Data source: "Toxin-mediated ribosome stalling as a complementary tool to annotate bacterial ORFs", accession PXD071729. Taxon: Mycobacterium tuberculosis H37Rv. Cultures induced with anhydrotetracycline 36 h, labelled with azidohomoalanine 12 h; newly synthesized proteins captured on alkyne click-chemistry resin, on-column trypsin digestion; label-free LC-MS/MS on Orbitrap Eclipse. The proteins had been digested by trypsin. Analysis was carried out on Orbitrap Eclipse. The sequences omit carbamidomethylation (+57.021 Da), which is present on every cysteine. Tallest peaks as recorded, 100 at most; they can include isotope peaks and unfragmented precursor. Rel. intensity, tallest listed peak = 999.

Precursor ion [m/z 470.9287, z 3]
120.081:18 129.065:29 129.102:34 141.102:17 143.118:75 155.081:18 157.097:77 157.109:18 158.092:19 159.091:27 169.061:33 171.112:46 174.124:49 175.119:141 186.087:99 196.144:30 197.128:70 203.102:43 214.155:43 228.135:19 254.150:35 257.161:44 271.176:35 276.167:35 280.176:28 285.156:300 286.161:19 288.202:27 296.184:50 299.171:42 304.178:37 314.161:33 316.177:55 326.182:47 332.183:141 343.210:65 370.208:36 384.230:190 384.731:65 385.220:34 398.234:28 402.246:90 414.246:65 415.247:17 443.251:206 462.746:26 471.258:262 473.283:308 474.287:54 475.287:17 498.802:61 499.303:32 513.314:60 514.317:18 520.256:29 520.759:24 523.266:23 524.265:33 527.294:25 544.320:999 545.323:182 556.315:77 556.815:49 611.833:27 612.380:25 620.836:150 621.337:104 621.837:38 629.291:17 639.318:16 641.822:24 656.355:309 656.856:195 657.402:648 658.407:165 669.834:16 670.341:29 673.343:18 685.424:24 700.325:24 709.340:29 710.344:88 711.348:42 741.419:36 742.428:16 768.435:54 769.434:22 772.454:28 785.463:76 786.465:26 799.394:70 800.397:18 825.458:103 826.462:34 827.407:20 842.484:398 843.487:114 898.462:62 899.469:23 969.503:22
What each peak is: a2 = 143.118, y1-H2O = 157.109, y1-NH3 = 158.092, b2 = 171.112, y1 = 175.119, y5^2+ = 257.161, y3-NH3 = 326.182, y3 = 343.210, internal-RVE = 385.220, y4 = 414.246, y4 iso1 = 415.247, y9^2+ = 498.802, y9^2+ iso1 = 499.303, y5 = 513.314, y5 iso1 = 514.317, y10^2+ = 556.315, y10^2+ iso1 = 556.815, y11-H2O^2+ = 611.833, y6 = 612.380, y11^2+ = 620.836, y11^2+ iso1 = 621.337, y11^2+ iso2 = 621.837, y12^2+ = 656.355, y12^2+ iso1 = 656.856, y7 = 741.419, y7 iso1 = 742.428, b7 = 799.394, b7 iso1 = 800.397, b8 = 898.462, b8 iso1 = 899.469
Proposed peptide: VAEDRVEVVAPAR - very high, 99%
Modifications: none
Molecular formula: C60H103N19O20
Precursor error: +1.1 ppm
Explained intensity: 24%
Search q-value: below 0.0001
Taxon: Mycobacterium tuberculosis
Stretches of unproven order: R5-V6, P11-A12
Further peaks fit a co-eluting peptide: VGQIAANIR (2+), giving b2 = 157.097, b3 = 285.156, y2 = 288.202, y3 = 402.246, y4 = 473.283, y5 = 544.320, y6 = 657.402, y7 = 785.463, y8 = 842.484